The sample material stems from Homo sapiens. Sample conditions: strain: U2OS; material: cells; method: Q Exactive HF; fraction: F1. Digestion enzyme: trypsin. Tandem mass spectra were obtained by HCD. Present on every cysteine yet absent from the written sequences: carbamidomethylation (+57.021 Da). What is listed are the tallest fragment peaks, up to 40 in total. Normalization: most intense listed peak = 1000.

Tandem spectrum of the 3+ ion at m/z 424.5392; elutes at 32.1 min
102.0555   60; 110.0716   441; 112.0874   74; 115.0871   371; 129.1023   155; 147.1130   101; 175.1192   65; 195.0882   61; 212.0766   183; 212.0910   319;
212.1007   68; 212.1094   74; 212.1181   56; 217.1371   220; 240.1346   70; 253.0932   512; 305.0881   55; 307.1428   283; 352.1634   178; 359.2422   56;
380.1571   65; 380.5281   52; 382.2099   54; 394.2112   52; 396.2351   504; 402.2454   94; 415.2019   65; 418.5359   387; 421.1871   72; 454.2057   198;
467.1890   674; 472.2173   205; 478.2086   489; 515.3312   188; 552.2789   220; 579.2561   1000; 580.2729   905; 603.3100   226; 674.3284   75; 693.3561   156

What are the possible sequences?
DHVDLLTGNCK
Reliability: 0.99

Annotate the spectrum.
147.1130 (y1); 307.1428 (y2); 421.1871 (y3); 478.2086 (y4); 579.2561 (y5); 253.0932 (b2); 352.1634 (b3); 467.1890 (b4); 580.2729 (b5); 693.3561 (b6); 129.1023 (y1-H2O); 674.3284 (y6-H2O); 394.2112 (y7-H2O++); 552.2789 (a5); 418.5359 (precursor-H2O+++); 110.0716 (immonium H)